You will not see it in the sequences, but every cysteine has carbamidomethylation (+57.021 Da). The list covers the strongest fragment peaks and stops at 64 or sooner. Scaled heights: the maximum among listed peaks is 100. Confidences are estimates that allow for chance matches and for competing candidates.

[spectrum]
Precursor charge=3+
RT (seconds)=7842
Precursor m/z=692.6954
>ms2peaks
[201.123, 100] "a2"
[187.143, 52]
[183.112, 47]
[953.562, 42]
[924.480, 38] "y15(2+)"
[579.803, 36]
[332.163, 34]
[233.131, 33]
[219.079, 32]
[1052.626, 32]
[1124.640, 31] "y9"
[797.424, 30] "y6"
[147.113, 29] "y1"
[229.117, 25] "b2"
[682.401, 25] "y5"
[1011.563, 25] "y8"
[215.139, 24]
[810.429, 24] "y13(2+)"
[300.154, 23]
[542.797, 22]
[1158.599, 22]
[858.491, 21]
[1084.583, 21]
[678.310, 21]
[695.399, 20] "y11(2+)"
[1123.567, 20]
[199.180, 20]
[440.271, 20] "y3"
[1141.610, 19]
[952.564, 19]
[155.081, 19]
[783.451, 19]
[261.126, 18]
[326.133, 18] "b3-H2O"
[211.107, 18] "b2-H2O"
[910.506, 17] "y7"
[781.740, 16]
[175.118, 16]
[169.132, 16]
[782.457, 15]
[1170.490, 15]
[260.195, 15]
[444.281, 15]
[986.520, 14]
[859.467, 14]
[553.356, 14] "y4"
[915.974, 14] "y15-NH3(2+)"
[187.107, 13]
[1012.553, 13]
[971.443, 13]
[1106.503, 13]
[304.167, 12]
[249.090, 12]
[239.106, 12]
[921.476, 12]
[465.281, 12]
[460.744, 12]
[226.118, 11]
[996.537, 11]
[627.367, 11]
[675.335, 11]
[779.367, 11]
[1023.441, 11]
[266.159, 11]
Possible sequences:
  EVDLDDHKLTLDELHRK: 99%
PTMs: none
Molecular formula: C89H146N26O31
Precursor error: -0.2 ppm
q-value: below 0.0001
Protein's organism: Danio rerio
Neutral mass: 2075.064 Da

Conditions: In terms of species, the sample is from Danio rerio. Proteomics of whole brain homogenates from zebrafish larvae carrying the gabra1 sa43718 nonsense allele compared with wildtype siblings. Pools of nine brains per genotype with two biological replicates were analysed to find proteins with abnormal expression after loss of gabra1 function. Conditions of this sample: material: whole brain homogenate. The enzyme used for digestion was trypsin. The mass spectrometer used for acquisition was Q Exactive.